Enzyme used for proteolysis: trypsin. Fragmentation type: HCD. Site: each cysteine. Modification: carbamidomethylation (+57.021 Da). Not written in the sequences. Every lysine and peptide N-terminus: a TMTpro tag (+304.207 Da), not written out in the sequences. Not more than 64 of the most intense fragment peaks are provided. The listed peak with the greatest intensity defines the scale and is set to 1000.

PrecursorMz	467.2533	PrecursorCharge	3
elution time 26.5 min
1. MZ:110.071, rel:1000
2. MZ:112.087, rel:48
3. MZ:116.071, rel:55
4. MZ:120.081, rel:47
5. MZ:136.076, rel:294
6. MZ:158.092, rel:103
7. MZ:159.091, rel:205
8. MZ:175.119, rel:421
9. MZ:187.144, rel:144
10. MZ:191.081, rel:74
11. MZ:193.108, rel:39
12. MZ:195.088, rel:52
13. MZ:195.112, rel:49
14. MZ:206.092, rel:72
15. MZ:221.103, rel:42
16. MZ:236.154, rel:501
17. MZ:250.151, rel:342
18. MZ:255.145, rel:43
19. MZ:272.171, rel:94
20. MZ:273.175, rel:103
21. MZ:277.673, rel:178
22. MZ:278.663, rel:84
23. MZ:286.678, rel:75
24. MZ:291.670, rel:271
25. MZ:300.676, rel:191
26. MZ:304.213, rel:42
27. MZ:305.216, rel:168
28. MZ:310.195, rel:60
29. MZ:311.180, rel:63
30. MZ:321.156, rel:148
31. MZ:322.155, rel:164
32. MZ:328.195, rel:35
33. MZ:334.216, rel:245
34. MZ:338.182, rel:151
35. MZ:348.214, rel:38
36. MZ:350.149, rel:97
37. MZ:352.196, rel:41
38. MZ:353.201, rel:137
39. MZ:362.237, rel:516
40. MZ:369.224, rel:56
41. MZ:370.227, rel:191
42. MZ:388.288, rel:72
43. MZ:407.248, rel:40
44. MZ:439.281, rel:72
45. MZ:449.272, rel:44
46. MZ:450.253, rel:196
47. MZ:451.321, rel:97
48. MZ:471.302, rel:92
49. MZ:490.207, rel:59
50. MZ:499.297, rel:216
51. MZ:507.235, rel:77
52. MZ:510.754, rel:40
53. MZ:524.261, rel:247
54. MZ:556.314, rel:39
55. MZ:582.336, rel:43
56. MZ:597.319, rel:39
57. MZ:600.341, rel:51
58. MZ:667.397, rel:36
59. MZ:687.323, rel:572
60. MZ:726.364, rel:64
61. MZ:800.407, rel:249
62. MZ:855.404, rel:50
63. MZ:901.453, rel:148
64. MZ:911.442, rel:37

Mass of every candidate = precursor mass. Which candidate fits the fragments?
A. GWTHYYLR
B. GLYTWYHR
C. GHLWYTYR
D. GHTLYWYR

Select D (GHTLYWYR). How many b and y ions match? 2 for A, 2 for B, 6 for C and 11 for D.

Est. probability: 0.99
Annotated peaks: 110.07 imm H, 687.32 y4, 362.24 b1, 175.12 y1, 250.15 b2 2+, 136.08 imm Y, 291.67 b3-H2O 2+, 800.41 y5, 524.26 y3, 499.30 b2, 159.09 imm W, 300.68 b3 2+, 305.22 tag ion, 322.16 internal YW-CO, 338.18 y2, 321.16 y2-NH3, 901.45 y6, 158.09 y1-NH3, 350.15 internal YW, 471.30 a2, 507.24 y3-NH3, 600.34 b3, 112.09 imm R-NH3, 582.34 b3-H2O, 352.20 internal HTL, 510.75 y7-H2O 2+, 348.21 b4-H2O 2+